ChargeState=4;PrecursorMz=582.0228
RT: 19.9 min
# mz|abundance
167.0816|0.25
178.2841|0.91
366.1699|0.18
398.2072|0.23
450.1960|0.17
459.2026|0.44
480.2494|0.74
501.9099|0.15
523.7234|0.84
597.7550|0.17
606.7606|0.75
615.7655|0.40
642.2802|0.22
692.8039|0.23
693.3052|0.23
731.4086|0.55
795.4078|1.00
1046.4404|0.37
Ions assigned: b6^2+ at 366.1699, y6^2+ at 398.2072, b8-H2O^2+ at 450.1960, b8^2+ at 459.2026, b9^2+ at 523.7234, b11-H2O^2+ at 606.7606, b11^2+ at 615.7655, b12-H2O^2+ at 642.2802, b13-H2O^2+ at 692.8039, b13-H2O^2+ M+1 at 693.3052, y6-CH4SO at 731.4086, y6 at 795.4078, b9 at 1046.4404
Leading candidate: RHGHNEADEPSATQPLM(ox)YQK, probability 0.90
Elemental formula: C97H149N31O34S; Protein's organism: Escherichia coli; Order not shown by the fragments: R1-E6, A7-D8, P10-S11, A12-Q14, P15-K20

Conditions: The specimen is from Escherichia coli. The study develops and validates false-discovery-rate estimation for protein-protein interactions identified by crosslinking mass spectrometry in E. coli. In this dataset, complexes affinity-purified from E. coli K12 strains with endogenously SPA-tagged RpoB, NusG or YacL were crosslinked with the photoactivatable crosslinker sulfo-SDA. Crosslinked peptides were separated by size exclusion and acquired per fraction in duplicate injections to map the binding site of YacL on RNA polymerase. The sample: run type: fraction series; strain: K12; material: affinity pull-down eluate from cell lysate; genotype: SPA-tagged yacL; treatment: anti-FLAG pull-down, bait YacL; extract: sulfo-SDA crosslinked tryptic peptides, peptide size exclusion fraction; fraction: SEC fraction 09. The digesting enzyme was trypsin. Spectra were acquired on Orbitrap Fusion Lumos.